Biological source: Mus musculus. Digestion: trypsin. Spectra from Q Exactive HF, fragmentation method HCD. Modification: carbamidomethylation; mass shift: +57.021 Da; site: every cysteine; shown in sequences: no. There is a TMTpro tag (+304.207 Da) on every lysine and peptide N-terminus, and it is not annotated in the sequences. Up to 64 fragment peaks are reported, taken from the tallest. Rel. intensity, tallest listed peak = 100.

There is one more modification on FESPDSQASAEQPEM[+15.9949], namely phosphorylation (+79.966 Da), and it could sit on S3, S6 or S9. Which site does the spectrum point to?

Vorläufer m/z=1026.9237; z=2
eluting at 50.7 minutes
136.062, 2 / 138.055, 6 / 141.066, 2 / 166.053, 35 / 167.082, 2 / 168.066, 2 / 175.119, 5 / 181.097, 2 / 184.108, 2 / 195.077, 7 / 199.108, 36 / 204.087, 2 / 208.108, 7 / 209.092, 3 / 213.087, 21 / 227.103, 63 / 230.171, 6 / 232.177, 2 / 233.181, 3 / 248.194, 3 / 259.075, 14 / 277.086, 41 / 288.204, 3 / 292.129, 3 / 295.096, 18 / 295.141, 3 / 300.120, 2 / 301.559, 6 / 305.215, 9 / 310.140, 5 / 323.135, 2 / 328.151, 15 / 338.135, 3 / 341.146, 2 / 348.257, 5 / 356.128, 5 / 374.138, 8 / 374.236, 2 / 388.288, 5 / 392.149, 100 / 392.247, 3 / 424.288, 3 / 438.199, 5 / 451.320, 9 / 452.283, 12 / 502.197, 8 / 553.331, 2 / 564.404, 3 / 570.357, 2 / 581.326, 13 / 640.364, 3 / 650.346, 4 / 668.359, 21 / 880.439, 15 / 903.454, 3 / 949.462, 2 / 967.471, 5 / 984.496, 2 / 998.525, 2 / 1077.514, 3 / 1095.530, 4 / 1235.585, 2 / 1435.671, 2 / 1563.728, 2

When tested against b6+ at 967.471 and b7+ at 1095.530, the placement at S9 holds and the placement at S6 does not. ion(s): b3+ at 668.359, b5+ at 880.439 and b6+ at 967.471 | fits: S9 | does not fit: S3. Site = S9; peptide = FESPDSQAS[+79.9663]AEQPEM[+15.9949].

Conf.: almost certain, 99%
Matched peaks: y3+ 392.149; internal-PE 227.103; y2-H2O+ 277.086; internal-PE-CO 199.108; y1+ 166.053; b3+ 668.359; internal-PD 213.087; y2+ 295.096; b5+ 880.439; y3-CH4SO+ 328.151; b2+ 581.326; b1+ 452.283; cleaved tag 305.215; y3-H2O+ 374.138; y4-H2O+ 502.197; b6+ 967.471; b3-H2O+ 650.346; b7+ 1095.530; a1+ 424.288; a3+ 640.364; b7-H2O+ 1077.514; internal-PE-H2O 209.092; b6-H2O+ 949.462; a2+ 553.331; b9-H3PO4+ 1235.585; internal-SPD 300.120; b12-H3PO4+ 1563.728; b11-H3PO4+ 1435.671